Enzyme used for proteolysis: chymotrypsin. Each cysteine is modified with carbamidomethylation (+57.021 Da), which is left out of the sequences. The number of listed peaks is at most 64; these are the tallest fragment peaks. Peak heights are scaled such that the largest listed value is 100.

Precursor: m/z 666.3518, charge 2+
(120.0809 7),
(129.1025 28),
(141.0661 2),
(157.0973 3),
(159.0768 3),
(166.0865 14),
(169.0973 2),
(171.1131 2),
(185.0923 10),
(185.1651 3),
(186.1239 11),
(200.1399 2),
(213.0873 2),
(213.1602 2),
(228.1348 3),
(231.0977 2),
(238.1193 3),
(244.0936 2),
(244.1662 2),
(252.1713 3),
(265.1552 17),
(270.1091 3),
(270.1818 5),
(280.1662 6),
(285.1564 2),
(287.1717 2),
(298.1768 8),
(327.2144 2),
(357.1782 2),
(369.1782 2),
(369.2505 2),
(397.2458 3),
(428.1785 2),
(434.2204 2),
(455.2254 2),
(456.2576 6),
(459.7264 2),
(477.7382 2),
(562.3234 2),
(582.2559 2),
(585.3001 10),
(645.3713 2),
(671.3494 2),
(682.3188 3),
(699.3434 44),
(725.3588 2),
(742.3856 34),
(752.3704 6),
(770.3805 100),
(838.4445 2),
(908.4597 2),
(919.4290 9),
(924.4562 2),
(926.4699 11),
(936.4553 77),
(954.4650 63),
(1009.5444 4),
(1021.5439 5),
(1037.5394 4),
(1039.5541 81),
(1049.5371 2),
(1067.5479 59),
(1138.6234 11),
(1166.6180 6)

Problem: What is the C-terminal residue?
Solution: That is phenylalanine (F).

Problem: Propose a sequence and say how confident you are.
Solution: RVAEENAPSIVF
Certainty: 0.99

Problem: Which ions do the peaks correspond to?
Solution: imm(F) = 120.0809, PS-CO internal = 157.0973, y1 = 166.0865, AP internal = 169.0973, VA internal = 171.1131, PS internal = 185.0923, IV-CO internal = 185.1651, IV internal = 213.1602, EN internal = 244.0936, y2 = 265.1552, PSI-H2O internal = 280.1662, PSI internal = 298.1768, b3 = 327.2144, PSIV internal = 397.2458, b8++ = 434.2204, b4 = 456.2576, b9++ = 477.7382, y5 = 562.3234, b5 = 585.3001, a6 = 671.3494, b6-NH3 = 682.3188, b6 = 699.3434, a7 = 742.3856, b7-H2O = 752.3704, b7 = 770.3805, a9 = 926.4699, b9-H2O = 936.4553, b9 = 954.4650, a10 = 1039.5541, b10-H2O = 1049.5371, b10 = 1067.5479, a11 = 1138.6234, b11 = 1166.6180